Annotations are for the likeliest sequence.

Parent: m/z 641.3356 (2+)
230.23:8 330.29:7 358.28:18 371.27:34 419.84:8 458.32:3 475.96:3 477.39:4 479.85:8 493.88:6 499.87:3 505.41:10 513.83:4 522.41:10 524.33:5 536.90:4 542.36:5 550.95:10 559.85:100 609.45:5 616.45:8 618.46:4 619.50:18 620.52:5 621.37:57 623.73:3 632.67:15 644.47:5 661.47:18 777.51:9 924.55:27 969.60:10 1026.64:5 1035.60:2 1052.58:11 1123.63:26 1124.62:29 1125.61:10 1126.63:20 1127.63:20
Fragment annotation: 524.33 (y5) | 621.37 (y6) | 777.51 (y7) | 924.55 (y8) | 358.28 (b1) | 505.41 (b2) | 661.47 (b3) | 493.88 (b6++) | 522.41 (b7++) | 550.95 (b8++) | 644.47 (b3-NH3) | 969.60 (b6-NH3) | 1026.64 (b7-NH3) | 330.29 (a1) | 477.39 (a2) | 632.67 (parent-H2O++)
Candidate: [TMT6plex]-QFRPPMGGY (99%)
Calculated mass: 1280.6539 Da
Backbone bonds with an ion: 7 of 8
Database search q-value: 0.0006
Protein match: ADP-sugar pyrophosphatase (NUDT5, Q9UKK9)
Residues: 82-90
Measured neutral mass: 1280.657 Da
Residues the ladder does not order: P5-M6

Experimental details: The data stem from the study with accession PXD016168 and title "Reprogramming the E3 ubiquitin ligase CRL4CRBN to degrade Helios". Organism: Homo sapiens. Sample details: run type: fraction series; strain: Jurkat; material: cells; health: T-cell acute lymphoblastic leukemia cell line; time: 4 hours; tmt channels: vehicle (DMSO) x3, ALV1 1 µM, ALV2 1 µM; fraction: 20. Proteolytic enzyme: trypsin. Precursors were fragmented using CID; instrument: Orbitrap Fusion Lumos. Expect fragment mass errors of up to 0.5 m/z.